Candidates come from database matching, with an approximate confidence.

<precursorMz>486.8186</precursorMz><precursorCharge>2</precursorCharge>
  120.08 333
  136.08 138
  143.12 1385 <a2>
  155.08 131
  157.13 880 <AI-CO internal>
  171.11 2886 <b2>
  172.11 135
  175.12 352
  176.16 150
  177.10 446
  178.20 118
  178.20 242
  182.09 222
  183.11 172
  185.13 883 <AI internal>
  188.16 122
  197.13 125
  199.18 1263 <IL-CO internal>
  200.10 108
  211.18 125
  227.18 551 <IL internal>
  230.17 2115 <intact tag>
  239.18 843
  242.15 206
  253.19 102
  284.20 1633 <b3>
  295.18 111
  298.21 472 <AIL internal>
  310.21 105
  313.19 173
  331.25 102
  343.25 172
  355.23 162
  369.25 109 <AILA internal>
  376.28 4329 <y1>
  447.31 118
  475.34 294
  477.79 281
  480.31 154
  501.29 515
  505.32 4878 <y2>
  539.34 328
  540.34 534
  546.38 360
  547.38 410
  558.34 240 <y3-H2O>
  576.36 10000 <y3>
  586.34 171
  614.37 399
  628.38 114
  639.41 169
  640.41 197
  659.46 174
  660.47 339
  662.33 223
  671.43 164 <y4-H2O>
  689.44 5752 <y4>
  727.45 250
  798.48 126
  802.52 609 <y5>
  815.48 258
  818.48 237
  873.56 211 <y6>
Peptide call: VAILAEK[TMT6plex] 99%
Elemental formula: C42[13C]4H82N9[15N]O12 | Precursor neutral mass: 971.623 Da

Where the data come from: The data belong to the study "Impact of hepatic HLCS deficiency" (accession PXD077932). organism=Mus musculus. Conditions of this sample: run type: fraction series; material: liver; genotype: Hlcs floxed; time: 24 h fasted; tmt mix: eGFP-injected control and iCre-injected Hlcs liver knockout; fraction: 13. Cleaved with trypsin. The spectra come from Orbitrap Fusion Lumos, and fragmentation was by HCD.